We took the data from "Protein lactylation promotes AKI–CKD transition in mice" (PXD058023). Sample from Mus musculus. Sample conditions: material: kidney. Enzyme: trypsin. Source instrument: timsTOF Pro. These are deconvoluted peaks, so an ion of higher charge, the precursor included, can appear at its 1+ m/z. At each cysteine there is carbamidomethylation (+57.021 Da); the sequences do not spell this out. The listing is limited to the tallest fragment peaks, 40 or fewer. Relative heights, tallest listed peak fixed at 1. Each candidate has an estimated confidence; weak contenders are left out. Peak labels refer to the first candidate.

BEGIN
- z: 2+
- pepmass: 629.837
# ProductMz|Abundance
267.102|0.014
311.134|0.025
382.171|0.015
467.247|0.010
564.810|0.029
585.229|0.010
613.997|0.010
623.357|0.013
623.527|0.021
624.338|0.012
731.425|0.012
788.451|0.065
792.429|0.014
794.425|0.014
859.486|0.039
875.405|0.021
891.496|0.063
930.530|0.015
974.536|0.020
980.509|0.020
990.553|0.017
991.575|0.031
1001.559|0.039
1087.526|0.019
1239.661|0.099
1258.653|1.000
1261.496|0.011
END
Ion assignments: 1258.653 (precursor) | 788.451 (y6) | 859.486 (y7) | 1001.559 (y9) | 311.134 (b3-H2O) | 930.530 (y8) | 382.171 (b4-H2O) | 731.425 (y5)
Best hit: EQAAAGK(+86.04)QLEK
Probability correct: 30%
Other candidates: EQAAAGKQLEK(+86.04) (10%)